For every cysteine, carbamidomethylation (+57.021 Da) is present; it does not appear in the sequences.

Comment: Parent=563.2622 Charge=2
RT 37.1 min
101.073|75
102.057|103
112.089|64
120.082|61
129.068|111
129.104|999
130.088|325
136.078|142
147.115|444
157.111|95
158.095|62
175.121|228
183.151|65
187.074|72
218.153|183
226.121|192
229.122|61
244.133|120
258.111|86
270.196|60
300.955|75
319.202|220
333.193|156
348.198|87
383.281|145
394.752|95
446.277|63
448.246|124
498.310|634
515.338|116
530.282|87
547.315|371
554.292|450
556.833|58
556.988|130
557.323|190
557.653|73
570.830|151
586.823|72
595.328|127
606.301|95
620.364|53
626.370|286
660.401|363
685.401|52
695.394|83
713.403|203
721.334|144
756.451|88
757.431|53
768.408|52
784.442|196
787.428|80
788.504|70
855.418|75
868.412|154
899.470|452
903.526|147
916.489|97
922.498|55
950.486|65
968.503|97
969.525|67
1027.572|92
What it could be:
#1 AGEFDCIGTR - 90%
Theoretical neutral mass: 1124.4921 Da
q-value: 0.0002
Source protein: Glycosyltransferase (CKN69_00240, A0A2R7ZXS3)
Position in protein: 117-126
Precursor neutral mass: 1124.510 Da
Stretches of unproven order: A1-G2, G8-T9
Labelled peaks: [(175.12, "y1"), (333.19, "y3"), (446.28, "y4"), (606.30, "y5"), (721.33, "y6"), (868.41, "y7"), (129.07, "b2"), (258.11, "b3"), (157.11, "y1-H2O"), (158.10, "y1-NH3"), (101.07, "a2"), (102.06, "E immonium"), (112.09, "R-NH3 immonium"), (120.08, "F immonium")]
Looks chimeric with: RLMEIGSYR (2+), giving b2 270.20, b4 530.28, y5 595.33, b7 787.43, y7 855.42, b8 950.49, y8 968.50

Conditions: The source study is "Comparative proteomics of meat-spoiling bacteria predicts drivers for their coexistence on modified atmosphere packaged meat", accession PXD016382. The sample: material: bacterial cells; medium: meat simulation medium; time: exponential growth phase. The digesting enzyme was trypsin. Run on Q Exactive HF-X, fragmented with HCD.